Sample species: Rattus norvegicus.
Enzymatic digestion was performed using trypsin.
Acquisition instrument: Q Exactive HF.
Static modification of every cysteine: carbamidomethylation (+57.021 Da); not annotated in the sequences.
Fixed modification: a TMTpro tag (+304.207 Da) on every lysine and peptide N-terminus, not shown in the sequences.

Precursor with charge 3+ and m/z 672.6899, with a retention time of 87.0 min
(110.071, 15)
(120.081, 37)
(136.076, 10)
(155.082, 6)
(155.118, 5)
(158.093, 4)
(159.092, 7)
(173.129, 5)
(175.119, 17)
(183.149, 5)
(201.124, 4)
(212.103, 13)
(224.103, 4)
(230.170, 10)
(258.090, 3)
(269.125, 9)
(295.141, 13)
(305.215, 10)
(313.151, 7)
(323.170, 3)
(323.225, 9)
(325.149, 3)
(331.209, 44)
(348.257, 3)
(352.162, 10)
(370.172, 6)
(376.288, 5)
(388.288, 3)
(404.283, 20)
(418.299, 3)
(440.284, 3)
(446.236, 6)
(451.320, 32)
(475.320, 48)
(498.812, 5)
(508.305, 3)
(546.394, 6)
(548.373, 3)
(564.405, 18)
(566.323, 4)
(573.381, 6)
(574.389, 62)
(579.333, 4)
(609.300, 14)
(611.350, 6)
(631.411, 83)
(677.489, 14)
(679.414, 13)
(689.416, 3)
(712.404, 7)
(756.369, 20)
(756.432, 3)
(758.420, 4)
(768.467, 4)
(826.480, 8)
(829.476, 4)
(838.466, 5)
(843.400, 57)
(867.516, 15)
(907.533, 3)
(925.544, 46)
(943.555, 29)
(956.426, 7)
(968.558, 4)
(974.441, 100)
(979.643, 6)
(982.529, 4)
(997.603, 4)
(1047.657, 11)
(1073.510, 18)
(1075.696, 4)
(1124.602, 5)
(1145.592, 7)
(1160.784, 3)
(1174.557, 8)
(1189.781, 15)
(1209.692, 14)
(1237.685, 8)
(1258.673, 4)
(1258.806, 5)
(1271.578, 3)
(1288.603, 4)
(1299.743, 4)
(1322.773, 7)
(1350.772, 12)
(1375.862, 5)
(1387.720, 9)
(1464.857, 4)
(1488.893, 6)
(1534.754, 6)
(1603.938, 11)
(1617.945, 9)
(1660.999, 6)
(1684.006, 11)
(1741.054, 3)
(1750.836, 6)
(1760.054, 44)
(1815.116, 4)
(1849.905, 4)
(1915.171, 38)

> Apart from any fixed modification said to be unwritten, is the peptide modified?
Yes, the peptide has deamidation on N13.

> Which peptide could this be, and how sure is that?
VAVGPNTVMSFYN(deam)GVR
Assignment confidence: confident
Alternative assignments: none in contention

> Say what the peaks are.
175.119 y1; 331.209 y3; 446.236 y4; 609.300 y5; 756.369 y6; 843.400 y7; 974.441 y8; 1073.510 y9; 1174.557 y10; 1288.603 y11; 404.283 b1; 475.320 b2; 574.389 b3; 631.411 b4; 943.555 b7; 158.093 y1-NH3; 370.172 y6-NH3^2+; 956.426 y8-H2O; 1271.578 y11-NH3; 925.544 b7-H2O; 376.288 a1; 546.394 a3; 155.082 internal GP; 173.129 internal TV-CO; 201.124 internal TV; 212.103 internal PN; 269.125 internal GPN; 295.141 internal PNT-H2O; 313.151 internal PNT; 120.081 F immonium; 136.076 Y immonium; 305.215 whole tag

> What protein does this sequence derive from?
Histone-lysine N-methyltransferase SETD7 (Setd7, A0A8I6A0F7), residues 235 to 250.